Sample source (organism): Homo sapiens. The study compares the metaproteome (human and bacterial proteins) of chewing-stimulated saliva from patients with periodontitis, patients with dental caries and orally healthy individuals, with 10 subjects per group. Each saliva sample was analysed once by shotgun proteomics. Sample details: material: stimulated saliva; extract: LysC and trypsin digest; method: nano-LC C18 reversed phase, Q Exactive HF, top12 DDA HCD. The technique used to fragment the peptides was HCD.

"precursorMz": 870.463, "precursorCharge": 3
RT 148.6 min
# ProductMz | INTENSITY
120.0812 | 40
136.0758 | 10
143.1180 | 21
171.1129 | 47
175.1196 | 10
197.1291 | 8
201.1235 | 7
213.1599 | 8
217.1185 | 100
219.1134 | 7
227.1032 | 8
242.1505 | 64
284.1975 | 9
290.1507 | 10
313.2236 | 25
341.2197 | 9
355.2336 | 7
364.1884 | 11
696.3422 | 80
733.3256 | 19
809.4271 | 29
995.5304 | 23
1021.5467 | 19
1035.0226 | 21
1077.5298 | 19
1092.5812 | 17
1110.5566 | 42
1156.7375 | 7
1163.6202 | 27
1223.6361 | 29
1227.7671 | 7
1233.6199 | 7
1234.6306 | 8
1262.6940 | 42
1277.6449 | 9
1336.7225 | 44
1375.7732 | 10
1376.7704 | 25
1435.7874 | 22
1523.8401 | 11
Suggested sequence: VAAVLSPEEFMVLLDSVLPESAHR - confident
PTMs: none
Calculated monoisotopic mass: 2608.3571 Da
Intensity explained: 61%
Bonds covered: 12 of 23
Taxon: Homo sapiens
Measured neutral mass: 2608.367 Da
Order not fixed by the main ion series: V1-A2, L5-S6, P7-M11, S16-V17, P19-H23
Fragment annotation:
120.08: F immonium
143.12: a2
171.11: b2
175.12: y1
201.12: int LS
213.16: int VL
227.10: int PE
242.15: b3
284.20: int AVL
313.22: a4
341.22: b4
355.23: int AAVL
696.34: y6
733.33: int PEEFMV
809.43: y7
995.53: y9
1035.02: y18(2+)
1110.56: y10
1223.64: y11
1336.72: y12
1435.79: y13